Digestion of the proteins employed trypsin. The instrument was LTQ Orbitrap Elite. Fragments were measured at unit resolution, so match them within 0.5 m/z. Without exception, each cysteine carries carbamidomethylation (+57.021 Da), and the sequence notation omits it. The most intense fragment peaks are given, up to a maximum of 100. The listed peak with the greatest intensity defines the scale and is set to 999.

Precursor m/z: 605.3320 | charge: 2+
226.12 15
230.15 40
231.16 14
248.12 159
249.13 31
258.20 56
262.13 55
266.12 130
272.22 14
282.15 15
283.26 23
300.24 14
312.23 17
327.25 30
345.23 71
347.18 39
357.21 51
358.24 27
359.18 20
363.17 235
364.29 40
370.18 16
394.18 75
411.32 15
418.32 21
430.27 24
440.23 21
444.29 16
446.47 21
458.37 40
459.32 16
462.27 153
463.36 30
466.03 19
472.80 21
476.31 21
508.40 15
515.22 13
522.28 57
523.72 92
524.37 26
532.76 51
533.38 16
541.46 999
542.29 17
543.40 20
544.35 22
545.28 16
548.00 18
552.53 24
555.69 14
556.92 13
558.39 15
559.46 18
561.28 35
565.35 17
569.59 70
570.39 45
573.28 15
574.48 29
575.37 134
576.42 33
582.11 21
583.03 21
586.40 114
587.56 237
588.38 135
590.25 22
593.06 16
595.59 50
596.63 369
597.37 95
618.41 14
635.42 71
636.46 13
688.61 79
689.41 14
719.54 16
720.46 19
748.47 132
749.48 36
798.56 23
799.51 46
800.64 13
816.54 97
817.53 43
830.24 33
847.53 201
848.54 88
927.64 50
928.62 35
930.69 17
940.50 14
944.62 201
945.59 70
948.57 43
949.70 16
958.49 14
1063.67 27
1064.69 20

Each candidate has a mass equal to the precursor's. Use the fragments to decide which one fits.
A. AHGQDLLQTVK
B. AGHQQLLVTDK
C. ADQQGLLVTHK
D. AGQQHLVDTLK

Option B: AGHQQLLVTDK.

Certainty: firm, 99%
Fragment annotation:
b3-H2O 248.12
y2 262.13
b3 266.12
y3-H2O 345.23
y3 363.17
y3 isotope 364.29
b4 394.18
y4 462.27
y4 isotope 463.36
y8^2 472.80
b5 522.28
y9^2 541.46
y5 575.37
y5 isotope 576.42
parent-H2O^2 596.63
b6 635.42
b6 isotope 636.46
b7 748.47
b7 isotope 749.48
y7-H2O 798.56
y7-NH3 799.51
y7-NH3 isotope 800.64
y7 816.54
y7 isotope 817.53
b8 847.53
b8 isotope 848.54
y8-NH3 927.64
y8-NH3 isotope 928.62
y8 944.62
y8 isotope 945.59
b9 948.57
b9 isotope 949.70